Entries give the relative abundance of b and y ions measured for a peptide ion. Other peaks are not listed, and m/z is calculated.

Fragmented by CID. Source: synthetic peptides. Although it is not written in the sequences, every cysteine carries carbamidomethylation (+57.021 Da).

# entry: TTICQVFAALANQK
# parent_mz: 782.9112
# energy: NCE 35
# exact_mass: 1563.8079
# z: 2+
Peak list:
275.171|3.0 [y2+]
316.187|1.0 [b3+]
358.208|0.5 [y7++]
389.214|52.5 [y3+]
460.251|53.4 [y4+]
476.217|3.6 [b4+]
481.277|0.6 [y9++]
545.306|0.3 [y10++]
573.336|53.1 [y5+]
604.276|6.6 [b5+]
625.322|17.3 [y11++]
644.373|52.0 [y6+]
681.864|29.5 [y12++]
703.344|24.4 [b6+]
715.410|54.6 [y7+]
732.387|2.7 [y13++]
850.413|11.5 [b7+]
862.478|100.0 [y8+]
921.450|13.7 [b8+]
961.547|30.1 [y9+]
992.487|21.3 [b9+]
1089.605|24.9 [y10+]
1105.571|21.6 [b10+]
1176.608|31.8 [b11+]
1249.636|24.0 [y11+]
1290.651|3.9 [b12+]
1362.720|3.7 [y12+]
1418.710|3.7 [b13+]

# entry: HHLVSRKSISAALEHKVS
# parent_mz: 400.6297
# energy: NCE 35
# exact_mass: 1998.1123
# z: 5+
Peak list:
130.075|0.9 [b3+++]
138.066|1.5 [b2++]
157.429|2.3 [y4+++]
163.097|0.1 [b4+++]
167.110|0.5 [y3++]
192.108|0.8 [b5+++]
194.608|2.9 [b3++]
200.443|0.6 [y5+++]
205.118|3.5 [y2+]
235.640|22.5 [y4++]
238.138|0.6 [y6+++]
244.142|8.8 [b6+++]
244.142|8.8 [b4++]
261.817|0.4 [y7+++]
275.125|32.5 [b2+]
285.496|1.7 [y8+++]
286.840|4.1 [b7+++]
287.658|2.1 [b5++]
300.161|4.8 [y5++]
314.507|6.6 [y9+++]
315.851|10.4 [b8+++]
333.213|13.8 [y3+]
352.201|7.4 [y10+++]
353.545|25.3 [b9+++]
356.703|25.5 [y6++]
365.709|32.2 [b6++]
382.556|10.2 [b10+++]
388.209|27.9 [b3+]
392.222|31.4 [y7++]
406.235|7.8 [b11+++]
423.910|16.1 [y12+++]
427.740|19.3 [y8++]
429.756|48.0 [b7++]
429.914|48.0 [b12+++]
467.609|45.0 [b13+++]
470.272|71.4 [y4+]
471.256|62.2 [y9++]
473.272|11.9 [b8++]
475.944|16.6 [y13+++]
487.278|9.5 [b4+]
504.955|100.0 [y14+++]
510.623|9.9 [b14+++]
527.798|3.2 [y10++]
529.815|11.7 [b9++]
537.977|20.2 [y15+++]
556.309|7.7 [b15+++]
571.314|2.3 [y11++]
573.331|8.1 [b10++]
574.310|3.4 [b5+]
575.672|14.6 [y16+++]
599.008|31.9 [b16+++]
599.315|31.9 [y5+]
608.849|7.0 [b11++]
632.031|0.2 [b17+++]
635.362|9.2 [y12++]
644.368|23.9 [b12++]
700.910|3.1 [b13++]
712.399|4.4 [y6+]
713.412|2.2 [y13++]
730.411|1.9 [b6+]
765.431|3.0 [b14++]
783.436|3.0 [y7+]
833.960|1.0 [b15++]
854.473|0.4 [y8+]
941.505|0.2 [y9+]
1058.622|0.1 [b9+]

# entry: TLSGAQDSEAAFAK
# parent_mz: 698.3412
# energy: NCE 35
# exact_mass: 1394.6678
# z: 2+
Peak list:
215.139|4.8 [b2+]
218.150|4.8 [y2+]
302.171|3.7 [b3+]
359.193|0.8 [b4+]
362.187|0.2 [y7++]
365.218|13.1 [y3+]
430.230|5.3 [b5+]
436.255|7.7 [y4+]
483.730|4.1 [y9++]
507.293|7.8 [y5+]
519.249|3.9 [y10++]
547.759|1.3 [y11++]
558.288|4.5 [b6+]
591.275|100.0 [y12++]
636.335|5.4 [y6+]
647.817|4.2 [y13++]
673.315|6.5 [b7+]
723.367|12.8 [y7+]
760.347|1.2 [b8+]
838.394|28.4 [y8+]
889.390|3.0 [b9+]
960.427|1.9 [b10+]
966.453|31.9 [y9+]
1031.464|5.5 [b11+]
1037.490|7.5 [y10+]
1094.511|19.8 [y11+]
1178.532|6.6 [b12+]
1181.543|48.3 [y12+]
1249.570|3.4 [b13+]

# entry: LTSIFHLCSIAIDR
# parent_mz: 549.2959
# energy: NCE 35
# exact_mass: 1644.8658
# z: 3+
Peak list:
175.119|0.6 [y1+]
202.119|0.1 [y3++]
215.139|9.8 [b2+]
237.637|0.3 [y4++]
290.146|0.8 [y2+]
294.179|0.4 [y5++]
302.171|0.2 [b3+]
337.695|0.4 [y6++]
350.195|0.1 [b6++]
403.230|4.5 [y3+]
406.737|0.2 [b7++]
415.255|0.8 [b4+]
474.253|12.7 [y8++]
474.267|12.7 [y4+]
486.752|2.1 [b8++]
530.268|4.2 [b9++]
562.324|0.1 [b5+]
586.810|2.1 [b10++]
587.351|2.2 [y5+]
616.316|10.7 [y10++]
622.329|2.1 [b11++]
672.858|5.5 [y11++]
674.383|3.7 [y6+]
678.871|0.3 [b12++]
699.382|0.8 [b6+]
716.374|100.0 [y12++]
736.384|0.8 [b13++]
766.898|23.7 [y13++]
812.466|0.4 [b7+]
834.414|0.9 [y7+]
947.498|0.2 [y8+]
972.497|0.6 [b8+]
1059.529|0.7 [b9+]
1172.613|0.1 [b10+]
1243.650|0.1 [b11+]

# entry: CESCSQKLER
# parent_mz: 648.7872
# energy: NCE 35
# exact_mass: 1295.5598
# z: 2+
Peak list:
290.081|27.8 [b2+]
304.162|30.0 [y2+]
377.113|11.4 [b3+]
417.246|27.5 [y3+]
497.210|23.2 [b8++]
504.251|100.0 [y8++]
537.143|17.4 [b4+]
545.341|28.8 [y4+]
561.731|37.5 [b9++]
568.772|66.3 [y9++]
624.175|51.5 [b5+]
673.399|26.9 [y5+]
752.234|11.1 [b6+]
760.431|30.2 [y6+]
880.329|5.2 [b7+]
920.462|27.8 [y7+]
993.413|4.0 [b8+]
1007.494|53.4 [y8+]
1122.455|43.2 [b9+]

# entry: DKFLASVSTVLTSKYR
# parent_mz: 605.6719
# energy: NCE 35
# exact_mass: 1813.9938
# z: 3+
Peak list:
175.119|0.2 [y1+]
196.102|0.1 [b3++]
233.642|0.7 [y3++]
244.129|7.2 [b2+]
252.644|0.1 [b4++]
277.158|0.6 [y4++]
288.163|0.2 [b5++]
327.682|1.8 [y5++]
331.679|0.1 [b6++]
338.182|4.0 [y2+]
381.213|0.2 [b7++]
384.224|3.7 [y6++]
391.198|10.2 [b3+]
424.729|0.4 [b8++]
433.758|1.4 [y7++]
466.277|3.6 [y3+]
475.253|0.6 [b9++]
484.282|2.2 [y8++]
504.282|7.8 [b4+]
524.787|0.5 [b10++]
527.798|4.0 [y9++]
553.309|7.9 [y4+]
575.319|4.1 [b5+]
581.329|0.5 [b11++]
620.848|12.2 [y11++]
631.853|0.5 [b12++]
654.357|15.3 [y5+]
656.367|30.9 [y12++]
662.351|1.4 [b6+]
675.369|0.2 [b13++]
712.909|48.5 [y13++]
739.417|0.5 [b14++]
761.419|1.7 [b7+]
767.441|14.9 [y6+]
786.443|100.0 [y14++]
820.948|0.9 [b15++]
848.451|0.8 [b8+]
850.491|0.2 [y15++]
866.509|3.3 [y7+]
949.499|1.8 [b9+]
967.557|2.4 [y8+]
1048.567|2.3 [b10+]
1054.589|5.0 [y9+]
1153.658|0.6 [y10+]
1161.651|0.5 [b11+]
1240.690|0.6 [y11+]
1262.699|0.2 [b12+]
1311.727|0.5 [y12+]
1349.731|0.1 [b13+]
1424.811|0.1 [y13+]